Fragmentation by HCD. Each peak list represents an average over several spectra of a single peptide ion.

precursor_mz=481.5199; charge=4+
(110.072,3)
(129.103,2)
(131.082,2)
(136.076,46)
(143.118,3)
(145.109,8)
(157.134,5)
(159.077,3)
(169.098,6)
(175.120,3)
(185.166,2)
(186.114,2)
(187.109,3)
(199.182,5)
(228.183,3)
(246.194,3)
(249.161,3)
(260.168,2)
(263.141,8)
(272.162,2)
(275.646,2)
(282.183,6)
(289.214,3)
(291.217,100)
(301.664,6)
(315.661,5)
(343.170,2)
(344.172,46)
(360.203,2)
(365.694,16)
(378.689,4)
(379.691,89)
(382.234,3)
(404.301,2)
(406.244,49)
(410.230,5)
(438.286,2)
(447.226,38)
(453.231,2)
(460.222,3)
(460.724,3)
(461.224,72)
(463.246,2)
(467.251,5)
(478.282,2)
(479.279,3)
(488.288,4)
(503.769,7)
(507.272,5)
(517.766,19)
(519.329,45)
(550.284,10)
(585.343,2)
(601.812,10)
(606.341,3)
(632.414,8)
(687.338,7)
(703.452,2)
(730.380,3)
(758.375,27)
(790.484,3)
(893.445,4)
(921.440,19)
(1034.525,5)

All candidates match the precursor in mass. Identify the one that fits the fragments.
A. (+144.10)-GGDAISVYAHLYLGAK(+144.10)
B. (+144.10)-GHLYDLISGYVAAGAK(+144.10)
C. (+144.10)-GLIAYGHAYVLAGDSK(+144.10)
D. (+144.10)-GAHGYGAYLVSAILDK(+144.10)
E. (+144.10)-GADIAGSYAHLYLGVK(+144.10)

Answer: D

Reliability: 0.99
Fragment matches:
291.22 y1
406.24 y2
519.33 y3
260.17 y3++
632.41 y4
703.45 y5
790.48 y6
410.23 b3
467.25 b4
315.66 b5++
687.34 b6
344.17 b6++
758.38 b7
379.69 b7++
921.44 b8
461.22 b8++
1034.53 b9
517.77 b9++
601.81 b11-H2O++
382.23 a3
730.38 a7
893.45 a8
131.08 int SA-CO
159.08 int SA
169.10 int VS-H2O
187.11 int VS
272.16 int SAI
110.07 immonium H
136.08 immonium Y
145.11 intact tag